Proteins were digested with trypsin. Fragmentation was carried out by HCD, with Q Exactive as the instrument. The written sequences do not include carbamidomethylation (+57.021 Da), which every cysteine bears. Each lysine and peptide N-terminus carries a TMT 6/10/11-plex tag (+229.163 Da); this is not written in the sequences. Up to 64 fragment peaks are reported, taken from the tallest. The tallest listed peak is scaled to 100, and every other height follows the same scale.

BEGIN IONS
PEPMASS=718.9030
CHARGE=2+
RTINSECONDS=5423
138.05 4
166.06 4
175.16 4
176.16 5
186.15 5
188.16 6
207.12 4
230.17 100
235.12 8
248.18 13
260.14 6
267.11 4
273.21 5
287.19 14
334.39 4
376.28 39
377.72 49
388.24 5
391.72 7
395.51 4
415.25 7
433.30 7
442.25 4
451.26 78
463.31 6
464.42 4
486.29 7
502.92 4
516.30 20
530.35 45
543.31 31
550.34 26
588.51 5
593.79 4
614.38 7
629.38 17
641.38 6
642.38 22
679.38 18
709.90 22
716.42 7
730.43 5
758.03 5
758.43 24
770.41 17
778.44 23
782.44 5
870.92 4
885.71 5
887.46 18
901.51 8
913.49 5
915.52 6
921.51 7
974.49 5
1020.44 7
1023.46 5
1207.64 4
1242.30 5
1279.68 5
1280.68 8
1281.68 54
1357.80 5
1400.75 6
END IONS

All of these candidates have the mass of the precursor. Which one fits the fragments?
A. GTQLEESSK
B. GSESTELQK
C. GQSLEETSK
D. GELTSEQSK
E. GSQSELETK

Candidate A, GTQLEESSK.

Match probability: 99%
Fragment annotation: 376.28 (y(1)); 463.31 (y(2)); 550.34 (y(3)); 679.38 (y(4)); 921.51 (y(6)); 287.19 (b(1)); 388.24 (b(2)); 516.30 (b(3)); 629.38 (b(4)); 758.43 (b(5)); 887.46 (b(6)); 974.49 (b(7)); 730.43 (a(5)); 709.90 (parent-H2O 2+); 230.17 (tag ion)